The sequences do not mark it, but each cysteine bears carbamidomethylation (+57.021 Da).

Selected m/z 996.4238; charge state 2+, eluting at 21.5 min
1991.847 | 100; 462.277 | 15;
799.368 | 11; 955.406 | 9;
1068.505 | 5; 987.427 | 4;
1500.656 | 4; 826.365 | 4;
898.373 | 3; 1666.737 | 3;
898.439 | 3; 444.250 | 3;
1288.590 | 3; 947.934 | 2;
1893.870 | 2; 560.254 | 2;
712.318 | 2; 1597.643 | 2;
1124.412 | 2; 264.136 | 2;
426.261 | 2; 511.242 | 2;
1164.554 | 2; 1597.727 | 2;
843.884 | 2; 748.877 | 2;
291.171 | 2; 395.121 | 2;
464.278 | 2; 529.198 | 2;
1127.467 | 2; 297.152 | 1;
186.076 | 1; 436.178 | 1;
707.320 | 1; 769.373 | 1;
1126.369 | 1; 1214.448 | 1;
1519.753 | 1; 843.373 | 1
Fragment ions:
y3 +GSK: 291.171
y5 +GY: 511.242
y7 +SN: 712.318
y9 +GE: 898.373
y10 +G: 955.406
y11 +L: 1068.505
y13 +GY: 1288.590
y15 +PD: 1500.656
y16 +P: 1597.727
y16²⁺: 799.368
y17-H3PO4: 1666.737
b3-H3PO4: 297.152
b8-H3PO4: 826.365
parent-H2O²⁺: 987.427
parent: 1991.847
Rank 1: LNS[Phospho]PPDGYLGGESNGYGSK - very strong
Elemental formula: C82H123N22O34P
Theoretical neutral mass: 1990.8310 Da
Error: +1.0 ppm
Bond coverage: 9 of 18
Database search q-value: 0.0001
Residues whose order the peaks leave open: L1-S3, P5-D6, G7-Y8, G11-E12, S13-N14, G15-Y16, G17-K19

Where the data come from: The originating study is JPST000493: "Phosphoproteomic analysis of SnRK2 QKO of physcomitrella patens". Experimental condition: organism: Physcomitrella patens. enzyme=trypsin. Instrument of acquisition: TripleTOF 5600.